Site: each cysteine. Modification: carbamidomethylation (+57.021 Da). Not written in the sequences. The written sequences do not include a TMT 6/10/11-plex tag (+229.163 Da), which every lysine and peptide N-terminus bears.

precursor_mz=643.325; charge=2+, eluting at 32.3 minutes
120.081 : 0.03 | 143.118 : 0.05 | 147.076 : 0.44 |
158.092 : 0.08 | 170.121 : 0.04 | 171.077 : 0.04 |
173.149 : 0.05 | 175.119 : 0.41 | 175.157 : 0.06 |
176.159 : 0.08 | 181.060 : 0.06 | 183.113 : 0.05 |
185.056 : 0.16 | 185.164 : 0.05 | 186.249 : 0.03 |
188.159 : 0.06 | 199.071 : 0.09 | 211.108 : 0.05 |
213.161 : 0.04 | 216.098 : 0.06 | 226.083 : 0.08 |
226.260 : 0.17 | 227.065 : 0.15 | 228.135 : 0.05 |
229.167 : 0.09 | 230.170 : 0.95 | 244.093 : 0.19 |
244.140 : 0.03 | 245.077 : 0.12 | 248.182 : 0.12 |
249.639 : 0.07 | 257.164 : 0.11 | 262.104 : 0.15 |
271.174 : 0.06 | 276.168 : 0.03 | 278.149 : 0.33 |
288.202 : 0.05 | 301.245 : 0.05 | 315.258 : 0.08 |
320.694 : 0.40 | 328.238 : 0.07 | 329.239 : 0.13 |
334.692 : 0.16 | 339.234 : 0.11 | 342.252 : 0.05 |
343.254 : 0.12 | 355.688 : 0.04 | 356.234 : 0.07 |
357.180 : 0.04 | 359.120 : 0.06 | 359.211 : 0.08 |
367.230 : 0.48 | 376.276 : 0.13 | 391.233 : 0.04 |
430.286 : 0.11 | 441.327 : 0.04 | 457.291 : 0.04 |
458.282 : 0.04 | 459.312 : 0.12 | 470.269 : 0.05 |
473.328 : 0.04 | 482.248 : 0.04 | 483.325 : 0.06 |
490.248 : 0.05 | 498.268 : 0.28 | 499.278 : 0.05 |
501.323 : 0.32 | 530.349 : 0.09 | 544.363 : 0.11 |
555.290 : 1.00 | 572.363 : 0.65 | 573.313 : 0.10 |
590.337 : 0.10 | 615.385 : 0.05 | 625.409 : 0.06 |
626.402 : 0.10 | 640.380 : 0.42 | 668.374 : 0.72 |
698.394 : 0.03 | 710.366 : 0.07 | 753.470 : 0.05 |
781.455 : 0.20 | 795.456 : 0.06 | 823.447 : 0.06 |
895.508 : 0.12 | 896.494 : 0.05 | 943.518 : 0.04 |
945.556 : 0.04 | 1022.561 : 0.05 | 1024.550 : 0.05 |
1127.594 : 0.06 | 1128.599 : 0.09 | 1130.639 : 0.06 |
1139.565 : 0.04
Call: HMGILNEDQ 99%
Residues whose order the peaks leave open: none
Peaks accounted for: 147.076: y1; 230.170: tag ion; 244.093: y2-H2O; 245.077: y2-NH3; 262.104: y2; 334.692: b4²⁺; 339.234: a1; 359.120: int NED; 367.230: b1; 391.233: b5²⁺; 470.269: a2; 498.268: b2; 555.290: b3; 640.380: a4; 668.374: b4; 781.455: b5; 895.508: b6; 1024.550: b7; 1139.565: b8

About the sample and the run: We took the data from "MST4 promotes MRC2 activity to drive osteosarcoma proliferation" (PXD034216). The specimen is from Homo sapiens. Conditions of this sample: strain: SaOS-2; material: osteosarcoma cells; tmt mix: MST4 overexpression and empty vector control, three replicates each. Cleavage enzyme: trypsin. MS/MS on Orbitrap Fusion, fragmentation by HCD.